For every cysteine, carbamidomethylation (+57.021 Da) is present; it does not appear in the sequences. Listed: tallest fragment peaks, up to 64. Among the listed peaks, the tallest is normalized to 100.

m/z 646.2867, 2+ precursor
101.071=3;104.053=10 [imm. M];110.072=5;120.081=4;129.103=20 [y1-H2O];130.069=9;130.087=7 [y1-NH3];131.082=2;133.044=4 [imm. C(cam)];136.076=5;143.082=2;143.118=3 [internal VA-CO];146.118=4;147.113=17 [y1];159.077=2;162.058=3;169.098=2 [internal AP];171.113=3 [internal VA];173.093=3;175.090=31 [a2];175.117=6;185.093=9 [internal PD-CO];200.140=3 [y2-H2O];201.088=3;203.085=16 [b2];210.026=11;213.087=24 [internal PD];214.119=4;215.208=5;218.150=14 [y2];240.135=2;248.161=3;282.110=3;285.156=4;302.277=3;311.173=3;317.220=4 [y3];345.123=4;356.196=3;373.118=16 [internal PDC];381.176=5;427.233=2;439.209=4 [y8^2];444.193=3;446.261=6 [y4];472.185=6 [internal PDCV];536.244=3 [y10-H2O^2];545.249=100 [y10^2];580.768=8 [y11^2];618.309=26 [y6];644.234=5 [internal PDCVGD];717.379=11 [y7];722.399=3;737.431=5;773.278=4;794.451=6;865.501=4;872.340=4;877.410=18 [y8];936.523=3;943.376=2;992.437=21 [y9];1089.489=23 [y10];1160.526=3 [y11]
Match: MAPDCVGDEVAK, probability 99%
Chemical formula: C52H86N14O20S2 | Precursor mass error: +0.3 ppm | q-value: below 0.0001 | Protein match: Phosphoglycerate kinase (Esi_0151_0005, D8LFP9) | Protein positions: 137-148 | Protein's organism: Ectocarpus siliculosus | Neutral mass: 1290.559 Da

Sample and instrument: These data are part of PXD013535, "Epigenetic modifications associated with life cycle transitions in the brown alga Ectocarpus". Sample origin: Ectocarpus siliculosus. Enzymatic digestion was performed using trypsin. Which instrument and fragmentation? Q Exactive HF-X and HCD.